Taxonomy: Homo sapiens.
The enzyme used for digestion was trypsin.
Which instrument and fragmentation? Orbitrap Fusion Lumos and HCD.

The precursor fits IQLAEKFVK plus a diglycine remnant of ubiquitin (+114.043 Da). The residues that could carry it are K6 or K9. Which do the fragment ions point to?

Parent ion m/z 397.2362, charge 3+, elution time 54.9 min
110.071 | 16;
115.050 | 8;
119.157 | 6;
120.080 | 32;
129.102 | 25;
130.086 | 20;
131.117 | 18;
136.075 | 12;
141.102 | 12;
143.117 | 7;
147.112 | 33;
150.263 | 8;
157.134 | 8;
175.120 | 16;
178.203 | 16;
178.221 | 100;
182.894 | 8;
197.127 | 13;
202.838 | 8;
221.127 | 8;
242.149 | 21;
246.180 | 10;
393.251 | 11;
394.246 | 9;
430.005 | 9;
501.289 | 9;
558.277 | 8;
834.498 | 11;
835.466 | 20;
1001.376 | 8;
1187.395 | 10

The modified site is K6, giving IQLAEK(gg)FVK. For y1 at 147.112, y3++ at 197.127 and y3 at 393.251, K6 gives a match and placement on K9 gives none.

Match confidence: high, 99%
Ions assigned: 147.112: y1, 246.180: y2, 393.251: y3, 197.127: y3++, 835.466: y6, 242.149: b2, 129.102: y1-H2O, 130.086: y1-NH3, 120.080: imm. F